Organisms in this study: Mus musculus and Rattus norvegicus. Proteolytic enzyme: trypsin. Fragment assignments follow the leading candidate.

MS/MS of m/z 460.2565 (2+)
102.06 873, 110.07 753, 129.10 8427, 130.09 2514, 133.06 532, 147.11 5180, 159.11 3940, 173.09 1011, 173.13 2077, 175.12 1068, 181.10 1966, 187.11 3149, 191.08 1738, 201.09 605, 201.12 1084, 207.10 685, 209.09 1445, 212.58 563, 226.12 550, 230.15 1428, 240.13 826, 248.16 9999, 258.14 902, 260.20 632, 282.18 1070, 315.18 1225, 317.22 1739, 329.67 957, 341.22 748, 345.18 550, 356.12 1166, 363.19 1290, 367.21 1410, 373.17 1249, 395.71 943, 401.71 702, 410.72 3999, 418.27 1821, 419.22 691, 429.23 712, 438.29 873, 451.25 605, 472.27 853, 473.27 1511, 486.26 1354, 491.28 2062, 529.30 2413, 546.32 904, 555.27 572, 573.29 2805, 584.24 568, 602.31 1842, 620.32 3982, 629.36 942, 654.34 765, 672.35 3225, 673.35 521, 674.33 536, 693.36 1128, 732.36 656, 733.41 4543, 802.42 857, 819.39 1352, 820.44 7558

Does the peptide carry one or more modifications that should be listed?
No, there is none to report.

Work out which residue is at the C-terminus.
Lysine [K].

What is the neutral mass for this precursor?
918.498 Da = 2 × (m/z − 1.00728).

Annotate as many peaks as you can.
y1 +K 147.11
y2 +T 248.16
y3 +D 363.19
y4 +K 491.28
y5 +E 620.32
y6 +L 733.41
y6++ 367.21
y7 +S 820.44
y7++ 410.72
b2 +VS 187.11
b4 +LE 429.23
b6 +KD 672.35
y1-H2O 129.10
y1-NH3 130.09
y2-H2O 230.15
y3-H2O 345.18
y4-H2O 473.27
y5-H2O 602.31
y7-H2O 802.42
b3-H2O 282.18
b6-H2O 654.34
a2 159.11
internal-SL-CO 173.13
internal-SL 201.12
internal-EK-H2O 240.13
internal-EK 258.14
internal-EKD 373.17
internal-LEKD 486.26
immonium E 102.06
b6 M+1 673.35

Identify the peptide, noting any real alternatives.
VSLEKDTK
Confidence: 99%
Not ruled out: none

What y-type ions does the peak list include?
y1, y2, y3, y4, y5, y6 and y7.

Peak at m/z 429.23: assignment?
m/z 429.23 is due to b4, that is, the first 4 residues (VSLE), charge 1+.

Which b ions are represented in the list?
b2, b4 and b6.